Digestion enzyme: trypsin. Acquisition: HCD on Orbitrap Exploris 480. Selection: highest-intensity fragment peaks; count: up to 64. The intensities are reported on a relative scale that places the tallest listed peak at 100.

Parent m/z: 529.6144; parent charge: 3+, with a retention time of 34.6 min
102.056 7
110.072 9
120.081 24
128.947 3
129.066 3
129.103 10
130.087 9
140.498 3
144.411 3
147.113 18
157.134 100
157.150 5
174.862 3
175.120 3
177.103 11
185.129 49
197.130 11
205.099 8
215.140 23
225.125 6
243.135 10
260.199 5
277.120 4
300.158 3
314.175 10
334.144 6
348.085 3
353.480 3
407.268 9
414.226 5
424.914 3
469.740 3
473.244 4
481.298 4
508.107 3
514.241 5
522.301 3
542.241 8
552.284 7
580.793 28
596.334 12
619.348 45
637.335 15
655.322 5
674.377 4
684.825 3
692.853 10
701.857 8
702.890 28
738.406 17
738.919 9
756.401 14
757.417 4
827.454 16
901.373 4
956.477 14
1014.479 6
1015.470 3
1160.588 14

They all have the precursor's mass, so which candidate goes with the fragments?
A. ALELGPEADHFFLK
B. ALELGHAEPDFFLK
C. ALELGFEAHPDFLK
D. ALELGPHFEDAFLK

Result: C, ALELGFEAHPDFLK. Count the b and y ions that match: 10 for A, 10 for B, 16 for C and 10 for D.

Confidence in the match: firm, 99%
Annotation:
  102.06 Imm-E
  110.07 Imm-H
  120.08 Imm-F
  129.10 y1-18
  130.09 y1-17
  147.11 y1
  157.13 a2
  177.10 internal-GF-28
  185.13 b2
  205.10 internal-GF
  215.14 internal-LE-28
  225.13 internal-LE-18
  243.14 internal-LE
  260.20 y2
  277.12 internal-FE
  300.16 internal-ELG
  314.18 b3
  407.27 y3
  414.23 y7^2
  469.74 y8-18^2
  473.24 internal-PDFL
  522.30 y4
  552.28 y9^2
  580.79 y10^2
  619.35 y5
  637.34 y11^2
  655.32 b12-18^2
  692.85 y12-18^2
  701.86 y12^2
  738.41 y6-18
  756.40 y6
  827.45 y7
  956.48 y8
  1160.59 y10